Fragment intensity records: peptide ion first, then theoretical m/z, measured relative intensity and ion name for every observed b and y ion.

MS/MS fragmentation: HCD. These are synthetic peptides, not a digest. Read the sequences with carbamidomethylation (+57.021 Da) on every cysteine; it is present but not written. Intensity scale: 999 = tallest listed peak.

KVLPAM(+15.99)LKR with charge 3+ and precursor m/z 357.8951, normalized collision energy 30
175.119 170 y1
208.653 10 y3 2+
282.170 20 y4 2+
303.214 130 y2
317.689 70 y5 2+
341.255 80 b3
366.215 999 y6 2+
416.298 180 y3
422.757 210 y7 2+
438.307 20 b4
472.292 40 y8 2+
509.345 60 b5
563.333 120 y4
634.370 190 y5
731.423 340 y6

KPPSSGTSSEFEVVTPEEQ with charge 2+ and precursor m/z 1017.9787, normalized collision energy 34
147.076 180 y1
226.155 90 b2
276.119 190 y2
405.162 50 y3
410.240 20 b4
479.727 20 b10 2+
497.272 20 b5
502.214 999 y4
553.262 30 b11 2+
554.293 20 b6
603.262 290 y5
617.783 80 b12 2+
655.341 20 b7
667.317 30 b13 2+
742.373 30 b8
767.375 10 b15 2+
829.405 30 b9
930.441 30 y8
958.448 140 b10
1077.510 30 y9
1105.516 90 b11
1206.552 90 y10
1234.559 330 b12
1333.627 310 b13
1432.695 270 b14
1533.743 230 b15

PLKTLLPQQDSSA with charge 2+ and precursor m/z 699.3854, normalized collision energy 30
177.087 200 y2
211.144 120 b2
264.119 30 y3
339.239 220 b3
379.146 20 y4
440.287 90 b4
446.287 20 b8 2+
507.205 140 y5
510.316 30 b9 2+
553.371 230 b5
567.830 120 b10 2+
611.346 50 b11 2+
635.263 20 y6
654.862 70 b12 2+
666.455 999 b6
732.316 969 y7
763.508 30 b7
845.400 140 y8
891.566 80 b8
1019.625 40 b9
1134.652 30 b10
1187.627 50 y11
1300.711 20 y12

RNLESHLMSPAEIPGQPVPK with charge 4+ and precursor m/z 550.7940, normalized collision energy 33
147.113 70 y1
244.166 420 y2
361.713 729 y7 2+
369.188 230 b6 2+
425.730 310 b7 2+
440.287 190 y4
491.250 200 b8 2+
513.278 60 b4
534.766 609 b9 2+
583.293 110 b10 2+
600.310 50 b5
618.811 500 b11 2+
625.367 160 y6
683.333 639 b12 2+
722.420 999 y7
737.369 180 b6
739.875 40 b13 2+
835.504 30 y8
850.453 150 b7
981.493 210 b8
1068.526 220 b9
1365.658 10 b12

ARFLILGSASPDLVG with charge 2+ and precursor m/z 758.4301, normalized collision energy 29
175.108 320 y2
228.146 30 b2
288.192 50 y3
429.763 30 b8 2+
465.282 60 b9 2+
488.298 110 b4
500.271 360 y5
508.798 230 b10 2+
557.324 20 b11 2+
587.304 80 y6
601.382 390 b5
614.838 629 b12 2+
671.380 420 b13 2+
714.466 410 b6
720.914 120 b14 2+
771.488 120 b7
802.394 30 y9
858.520 140 b8
915.478 40 y10
929.557 370 b9
1016.589 999 b10
1228.668 879 b12
1341.753 490 b13

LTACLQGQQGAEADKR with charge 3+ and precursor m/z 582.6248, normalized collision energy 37
175.119 250 y1
215.139 200 b2
245.143 10 y4 2+
303.214 999 y2
309.664 10 y5 2+
373.693 30 y7 2+
418.241 60 y3
437.723 20 y8 2+
446.207 80 b4
489.278 150 y4
530.263 70 y10 2+
559.291 30 b5
594.292 60 y11 2+
618.321 170 y5
650.834 70 y12 2+
687.349 20 b6
689.358 120 y6
730.849 70 y13 2+
746.379 519 y7
766.368 60 y14 2+
816.892 20 y15 2+
874.438 210 y8
1002.496 40 y9
1059.518 320 y10
1187.576 100 y11
1300.660 40 y12

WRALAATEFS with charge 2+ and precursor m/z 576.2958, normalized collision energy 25
106.050 40 y1
253.118 400 y2
385.719 20 b7 2+
450.240 140 b8 2+
483.209 30 y4
523.775 50 b9 2+
527.309 70 b4
554.246 20 y5
598.346 60 b5
669.383 100 b6
770.431 130 b7
899.473 999 b8
1046.542 40 b9

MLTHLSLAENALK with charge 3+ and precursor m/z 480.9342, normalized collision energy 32
147.113 340 y1
245.132 110 b2
260.197 210 y2
298.665 40 b5 2+
323.182 30 y6 2+
331.234 120 y3
342.181 30 b6 2+
445.277 290 y4
483.238 150 b4
548.311 569 y10 2+
574.320 390 y5
596.323 110 b5
598.835 330 y11 2+
645.357 809 y6
655.377 340 y12 2+
683.354 220 b6
758.441 340 y7
796.439 50 b7
845.473 999 y8
867.476 40 b8
958.557 679 y9
1095.616 40 y10

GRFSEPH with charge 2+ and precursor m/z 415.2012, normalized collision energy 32
156.077 490 y1
214.130 50 b2
253.130 420 y2
289.140 30 b5 2+
361.198 40 b3
448.230 120 b4
577.273 999 b5
616.273 20 y5
674.326 190 b6

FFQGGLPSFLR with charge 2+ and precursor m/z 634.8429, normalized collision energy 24
175.119 30 y1
288.203 20 y2
295.144 290 b2
310.182 80 y5 2+
423.203 200 b3
435.271 10 y3
480.224 50 b4
487.775 370 y9 2+
537.246 30 b5
561.309 120 y10 2+
619.356 959 y5
650.330 110 b6
732.440 80 y6
789.462 210 y7
846.483 999 y8
974.542 539 y9
1121.610 20 y10

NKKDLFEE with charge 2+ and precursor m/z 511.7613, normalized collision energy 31
148.060 999 y1
243.145 183 b2
277.103 281 y2
371.240 70 b3
373.713 155 b6 2+
424.171 141 y3
438.235 549 b7 2+
454.740 211 y7 2+
486.267 155 b4
537.255 42 y4
599.351 239 b5
746.420 506 b6
780.377 492 y6
875.462 253 b7
908.472 70 y7

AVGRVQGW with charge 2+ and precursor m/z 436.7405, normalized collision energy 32
171.113 100 b2
205.097 140 y1
228.134 30 b3
262.119 110 y2
384.235 60 b4
390.177 10 y3
401.222 10 y7 2+
483.304 30 b5
611.362 140 b6
645.347 20 y5
668.384 100 b7
702.368 999 y6
801.437 100 y7